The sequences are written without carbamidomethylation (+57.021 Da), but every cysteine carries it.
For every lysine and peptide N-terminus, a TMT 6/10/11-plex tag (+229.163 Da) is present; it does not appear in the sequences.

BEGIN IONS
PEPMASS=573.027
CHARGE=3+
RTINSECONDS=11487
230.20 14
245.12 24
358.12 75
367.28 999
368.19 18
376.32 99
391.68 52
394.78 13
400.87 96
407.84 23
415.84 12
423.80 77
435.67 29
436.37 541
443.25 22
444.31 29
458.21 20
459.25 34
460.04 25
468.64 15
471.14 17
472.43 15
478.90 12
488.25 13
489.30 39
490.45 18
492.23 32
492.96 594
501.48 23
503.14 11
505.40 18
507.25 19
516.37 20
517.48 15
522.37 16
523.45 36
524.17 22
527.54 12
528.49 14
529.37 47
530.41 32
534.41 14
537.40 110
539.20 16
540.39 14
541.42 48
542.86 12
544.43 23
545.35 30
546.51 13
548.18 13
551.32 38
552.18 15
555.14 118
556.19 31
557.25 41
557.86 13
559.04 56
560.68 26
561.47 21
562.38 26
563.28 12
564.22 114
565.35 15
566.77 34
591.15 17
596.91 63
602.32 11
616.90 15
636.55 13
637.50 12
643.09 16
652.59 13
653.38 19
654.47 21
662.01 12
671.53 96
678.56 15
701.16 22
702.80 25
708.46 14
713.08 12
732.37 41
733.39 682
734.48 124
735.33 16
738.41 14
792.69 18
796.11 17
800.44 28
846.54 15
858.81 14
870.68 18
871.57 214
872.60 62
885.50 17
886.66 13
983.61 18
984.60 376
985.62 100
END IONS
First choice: VVLSTAALPM[Oxidation]LK, very high
PTMs: oxidation on M10; Elemental formula: C73[13C]8H143N15[15N]2O20S; Share of listed intensity explained: 68%; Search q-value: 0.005; Measured neutral mass: 1716.059 Da; Termini: one end was not made by the enzyme; Order not shown by the fragments: V1-L3, T5-A6, P9-M10
Ion assignments: 367.28 y4^2, 733.39 y4, 492.96 b8^2, 436.37 b7^2, 984.60 b8, 871.57 b7, 734.48 y4 iso1, 985.62 b8 iso1, 376.32 y1, 671.53 b11^2, 400.87 b6^2, 423.80 y5^2, 872.60 b7 iso1, 541.42 b3, 489.30 y2, 523.45 b3-H2O, 459.25 y6^2, 545.35 y8^2, 800.44 b6

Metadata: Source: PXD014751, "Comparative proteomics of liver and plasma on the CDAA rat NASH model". Origin (species): Rattus norvegicus. Recorded for this sample: strain: Han Wistar (RjHan:WI); time: 12 weeks on diet; diet: CDAA and CSAA animals mixed in one TMT plex. Cleavage enzyme: trypsin. Measured on Orbitrap Fusion Lumos (CID). Low-resolution MS/MS; allow 0.5 m/z on fragment masses.